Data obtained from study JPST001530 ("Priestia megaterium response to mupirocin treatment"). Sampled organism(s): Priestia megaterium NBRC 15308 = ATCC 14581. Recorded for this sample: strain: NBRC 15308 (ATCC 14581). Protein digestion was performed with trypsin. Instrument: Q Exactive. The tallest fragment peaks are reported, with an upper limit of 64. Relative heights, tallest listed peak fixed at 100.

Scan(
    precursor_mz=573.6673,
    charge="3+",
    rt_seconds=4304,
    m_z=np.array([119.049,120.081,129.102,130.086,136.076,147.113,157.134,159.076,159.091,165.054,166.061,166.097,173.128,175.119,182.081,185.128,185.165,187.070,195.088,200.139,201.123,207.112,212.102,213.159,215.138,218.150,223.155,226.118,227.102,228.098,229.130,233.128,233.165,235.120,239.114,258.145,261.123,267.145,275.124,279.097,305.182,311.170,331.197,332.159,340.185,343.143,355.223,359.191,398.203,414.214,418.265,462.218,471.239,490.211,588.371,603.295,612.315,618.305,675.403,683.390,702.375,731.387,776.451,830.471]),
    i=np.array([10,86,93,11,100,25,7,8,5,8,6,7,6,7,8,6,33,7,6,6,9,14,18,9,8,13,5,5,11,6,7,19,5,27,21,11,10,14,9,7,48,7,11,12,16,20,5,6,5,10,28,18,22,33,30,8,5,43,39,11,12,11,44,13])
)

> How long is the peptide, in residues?
Number of residues: 17.

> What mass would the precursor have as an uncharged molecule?
M = (m/z − 1.00728) × 3 = 1717.980 Da.

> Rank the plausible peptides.
  VLKPGGMFITSGIISAK	secure

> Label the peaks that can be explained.
y1-H2O = 129.102; imm(F) = 120.081; y3 = 305.182; y8 = 776.451; y7 = 675.403; int(PGGMF) = 490.211; a2 = 185.165; y6 = 588.371; y4 = 418.265; y1 = 147.113; int(PGGM) = 343.143; int(PGG) = 212.102; y2 = 218.150; b7 = 683.390; y1-NH3 = 130.086; int(SGI) = 258.145; b2 = 213.159; y2-NH3 = 201.123; int(PGGMFI) = 603.295; int(ITSG) = 359.191; y2-H2O = 200.139